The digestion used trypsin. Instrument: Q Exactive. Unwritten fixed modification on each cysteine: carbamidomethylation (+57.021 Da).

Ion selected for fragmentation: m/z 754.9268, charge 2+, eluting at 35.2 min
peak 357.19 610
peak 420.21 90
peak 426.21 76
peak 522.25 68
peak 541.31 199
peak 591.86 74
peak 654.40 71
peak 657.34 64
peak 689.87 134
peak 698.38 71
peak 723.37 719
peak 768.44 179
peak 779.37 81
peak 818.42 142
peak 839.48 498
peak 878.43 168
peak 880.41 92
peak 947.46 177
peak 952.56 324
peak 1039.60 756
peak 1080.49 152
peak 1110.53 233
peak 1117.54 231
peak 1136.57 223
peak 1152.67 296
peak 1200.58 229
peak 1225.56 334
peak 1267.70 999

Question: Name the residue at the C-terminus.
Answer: Residue: lysine (K).

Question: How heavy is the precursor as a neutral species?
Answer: Take the m/z, subtract 1.00728, multiply what remains by 2, and you get 1507.839 Da.

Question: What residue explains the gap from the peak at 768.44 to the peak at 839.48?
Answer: The match is alanine (A): gap 71.04, residue mass 71.04.

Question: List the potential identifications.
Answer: LQDLSLANIGSIHK
Estimated probability: 99%

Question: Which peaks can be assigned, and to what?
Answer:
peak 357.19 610 [none]
peak 420.21 90 [none]
peak 426.21 76 [none]
peak 522.25 68 [none]
peak 541.31 199 [y(5)]
peak 591.86 74 [none]
peak 654.40 71 [y(6)]
peak 657.34 64 [none]
peak 689.87 134 [y(13)-17^2]
peak 698.38 71 [y(13)^2]
peak 723.37 719 [none]
peak 768.44 179 [y(7)]
peak 779.37 81 [none]
peak 818.42 142 [none]
peak 839.48 498 [y(8)]
peak 878.43 168 [none]
peak 880.41 92 [none]
peak 947.46 177 [none]
peak 952.56 324 [y(9)]
peak 1039.60 756 [y(10)]
peak 1080.49 152 [none]
peak 1110.53 233 [none]
peak 1117.54 231 [none]
peak 1136.57 223 [none]
peak 1152.67 296 [y(11)]
peak 1200.58 229 [none]
peak 1225.56 334 [none]
peak 1267.70 999 [y(12)]

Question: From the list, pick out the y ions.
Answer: y5, y6, y7, y8, y9, y10, y11, y12 and y13.

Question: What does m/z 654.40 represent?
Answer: m/z 654.40 is identified as y(6), representing the last 6 residues (IGSIHK), charge 1+.